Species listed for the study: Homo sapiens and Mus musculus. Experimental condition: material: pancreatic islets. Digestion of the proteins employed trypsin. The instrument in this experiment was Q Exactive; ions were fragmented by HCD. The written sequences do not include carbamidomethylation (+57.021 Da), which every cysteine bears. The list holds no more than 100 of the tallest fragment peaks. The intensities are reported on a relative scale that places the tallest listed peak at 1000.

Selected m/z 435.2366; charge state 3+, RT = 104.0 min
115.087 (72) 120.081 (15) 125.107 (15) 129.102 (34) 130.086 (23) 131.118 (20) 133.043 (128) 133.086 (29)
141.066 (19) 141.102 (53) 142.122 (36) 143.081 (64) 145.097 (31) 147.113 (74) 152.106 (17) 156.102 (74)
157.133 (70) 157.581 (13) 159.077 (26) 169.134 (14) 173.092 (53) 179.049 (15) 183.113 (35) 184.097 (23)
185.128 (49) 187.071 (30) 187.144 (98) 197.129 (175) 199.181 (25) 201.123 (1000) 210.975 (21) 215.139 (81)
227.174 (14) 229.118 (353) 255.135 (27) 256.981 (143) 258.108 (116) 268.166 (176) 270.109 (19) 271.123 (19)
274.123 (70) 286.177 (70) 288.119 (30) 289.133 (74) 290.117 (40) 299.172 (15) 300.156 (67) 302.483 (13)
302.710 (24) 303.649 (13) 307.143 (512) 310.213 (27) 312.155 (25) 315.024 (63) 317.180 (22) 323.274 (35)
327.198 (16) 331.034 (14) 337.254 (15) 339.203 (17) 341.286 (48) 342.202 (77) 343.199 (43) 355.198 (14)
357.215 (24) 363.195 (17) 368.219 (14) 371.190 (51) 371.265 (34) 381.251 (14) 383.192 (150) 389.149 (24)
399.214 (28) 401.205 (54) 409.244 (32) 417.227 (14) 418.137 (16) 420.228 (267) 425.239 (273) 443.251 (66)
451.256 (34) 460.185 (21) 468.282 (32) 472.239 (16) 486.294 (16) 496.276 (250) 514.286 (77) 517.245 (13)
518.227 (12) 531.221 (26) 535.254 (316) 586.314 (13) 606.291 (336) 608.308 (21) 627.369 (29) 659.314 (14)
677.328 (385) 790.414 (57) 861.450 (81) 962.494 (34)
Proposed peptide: DILTAIAADLCK
P(correct): 99%
Formula: C56H98N14O19S; Theoretical neutral mass: 1302.6853 Da; Mass error: +2.0 ppm; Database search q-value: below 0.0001; Protein match: Aldehyde dehydrogenase family 3 member A2 (ALDH3A2, P51648); Protein positions: 40-51; Organism: Homo sapiens; Stretches of unproven order: D1-I2
Annotation: 115.087 = int AA-CO, 129.102 = y1-H2O, 130.086 = y1-NH3, 133.043 = imm(C(cam)), 143.081 = int AA, 145.097 = int TA-CO, 147.113 = y1, 157.133 = int AI-CO, 159.077 = int AD-CO, 173.092 = int TA, 185.128 = int AI, 187.071 = int AD, 187.144 = int LT-CO, 197.129 = int LT-H2O, 199.181 = int IL-CO, 201.123 = a2, 215.139 = int LT, 227.174 = int IL, 229.118 = b2, 258.108 = int AAD, 268.166 = int LTA-H2O, 274.123 = int LC, 286.177 = int LTA, 289.133 = y2-H2O, 290.117 = y2-NH3, 300.156 = int ADL, 303.649 = y5(2+), 307.143 = y2, 342.202 = b3, 357.215 = int TAIA, 371.190 = int IAAD, 389.149 = int DLC, 420.228 = y3, 425.239 = b4-H2O, 443.251 = b4, 460.185 = int ADLC, 486.294 = a5, 496.276 = b5-H2O, 514.286 = b5, 517.245 = y4-H2O, 518.227 = y4-NH3, 535.254 = y4, 606.291 = y5, 627.369 = b6, 659.314 = y6-H2O, 677.328 = y6, 790.414 = y7, 861.450 = y8, 962.494 = y9